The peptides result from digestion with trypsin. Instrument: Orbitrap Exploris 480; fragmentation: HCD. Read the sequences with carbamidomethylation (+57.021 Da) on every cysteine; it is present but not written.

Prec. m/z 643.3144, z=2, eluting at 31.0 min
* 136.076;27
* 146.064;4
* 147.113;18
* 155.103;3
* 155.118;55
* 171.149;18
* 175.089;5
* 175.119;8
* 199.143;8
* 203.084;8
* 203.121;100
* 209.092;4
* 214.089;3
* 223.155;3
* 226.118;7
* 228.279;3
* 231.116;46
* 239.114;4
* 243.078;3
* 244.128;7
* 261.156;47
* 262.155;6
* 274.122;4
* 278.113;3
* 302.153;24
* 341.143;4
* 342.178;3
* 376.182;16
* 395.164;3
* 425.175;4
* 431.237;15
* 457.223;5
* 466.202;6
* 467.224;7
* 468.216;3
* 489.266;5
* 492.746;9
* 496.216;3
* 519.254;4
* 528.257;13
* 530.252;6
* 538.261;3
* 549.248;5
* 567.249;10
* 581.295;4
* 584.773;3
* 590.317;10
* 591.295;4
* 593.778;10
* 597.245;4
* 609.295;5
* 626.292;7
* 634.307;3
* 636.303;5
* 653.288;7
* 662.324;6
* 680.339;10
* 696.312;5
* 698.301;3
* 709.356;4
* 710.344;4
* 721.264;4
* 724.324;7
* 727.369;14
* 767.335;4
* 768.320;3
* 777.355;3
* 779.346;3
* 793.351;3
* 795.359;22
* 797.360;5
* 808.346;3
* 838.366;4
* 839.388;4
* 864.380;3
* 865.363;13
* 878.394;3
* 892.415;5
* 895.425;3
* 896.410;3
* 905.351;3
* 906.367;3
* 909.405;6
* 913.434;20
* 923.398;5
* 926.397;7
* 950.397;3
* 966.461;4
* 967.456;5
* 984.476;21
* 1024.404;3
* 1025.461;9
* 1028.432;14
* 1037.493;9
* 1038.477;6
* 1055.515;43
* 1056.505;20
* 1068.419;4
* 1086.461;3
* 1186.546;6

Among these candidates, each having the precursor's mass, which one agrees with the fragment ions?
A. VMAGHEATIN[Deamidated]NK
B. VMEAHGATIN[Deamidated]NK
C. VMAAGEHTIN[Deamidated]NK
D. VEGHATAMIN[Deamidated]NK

The answer is C.

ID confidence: very strong, 99%
Explained peaks:
203.12,a2
261.16,y2
231.12,b2
1055.52,y10
302.15,b3
984.48,y9
913.43,y8
147.11,y1
376.18,y3
727.37,y6
528.26,y10^2
593.78,y11^2
590.32,y5
492.75,y9^2
1037.49,y10-H2O
1025.46,b10
203.08,internal-MA
467.22,internal-HTIN[Deamidated]
244.13,y2-NH3
1038.48,y10-NH3
1186.55,y11
175.09,internal-MA-CO
489.27,y4
696.31,b7
457.22,y8^2
967.46,y9-NH3
797.36,b8
239.11,internal-HT
274.12,internal-MAA
425.18,internal-GEHT
966.46,y9-H2O
710.34,y6-NH3
519.25,y10-H2O^2
709.36,y6-H2O
839.39,y7-NH3
895.43,y8-H2O
896.41,y8-NH3
584.77,y11-H2O^2
634.31,parent-H2O^2
779.35,b8-H2O